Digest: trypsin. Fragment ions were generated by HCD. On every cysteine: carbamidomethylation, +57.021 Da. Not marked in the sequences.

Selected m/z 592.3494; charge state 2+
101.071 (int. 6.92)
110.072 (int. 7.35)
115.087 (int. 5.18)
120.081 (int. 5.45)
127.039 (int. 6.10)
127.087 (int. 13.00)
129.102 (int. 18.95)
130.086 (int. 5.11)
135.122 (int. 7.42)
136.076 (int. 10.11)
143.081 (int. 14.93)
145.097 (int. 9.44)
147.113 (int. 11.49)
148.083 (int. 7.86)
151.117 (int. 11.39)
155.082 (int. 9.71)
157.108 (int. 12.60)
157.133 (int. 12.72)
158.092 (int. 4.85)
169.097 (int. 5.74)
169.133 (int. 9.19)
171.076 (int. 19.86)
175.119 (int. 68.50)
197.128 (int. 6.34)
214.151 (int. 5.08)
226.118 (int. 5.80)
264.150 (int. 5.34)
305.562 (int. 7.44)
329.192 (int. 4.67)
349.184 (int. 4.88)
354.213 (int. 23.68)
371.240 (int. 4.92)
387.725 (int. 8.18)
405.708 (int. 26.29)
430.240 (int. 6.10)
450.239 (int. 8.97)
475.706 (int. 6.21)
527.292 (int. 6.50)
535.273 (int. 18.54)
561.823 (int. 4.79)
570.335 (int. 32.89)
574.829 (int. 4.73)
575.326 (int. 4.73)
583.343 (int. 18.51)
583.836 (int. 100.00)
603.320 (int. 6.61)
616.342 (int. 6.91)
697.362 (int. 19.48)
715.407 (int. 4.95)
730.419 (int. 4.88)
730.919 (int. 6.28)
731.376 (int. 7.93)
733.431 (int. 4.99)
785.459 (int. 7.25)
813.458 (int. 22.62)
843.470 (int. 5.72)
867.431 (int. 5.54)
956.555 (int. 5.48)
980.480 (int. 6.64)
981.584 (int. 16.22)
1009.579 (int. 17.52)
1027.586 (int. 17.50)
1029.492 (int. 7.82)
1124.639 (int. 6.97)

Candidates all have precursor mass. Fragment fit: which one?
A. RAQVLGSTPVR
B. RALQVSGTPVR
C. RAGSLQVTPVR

B, namely RALQVSGTPVR. A count of matched b and y ions gives 7 for A, 9 for B and 6 for C.

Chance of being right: 99%
Assignments:
175.119 → y1
371.240 → y3
616.342 → y6
715.407 → y7
843.470 → y8
956.555 → y9
1027.586 → y10
813.458 → b8
1009.579 → b10
157.108 → y1-H2O
158.092 → y1-NH3
354.213 → y3-NH3
785.459 → a8
981.584 → a10
583.343 → precursor-H2O²⁺
583.836 → precursor-NH3²⁺
101.071 → immonium Q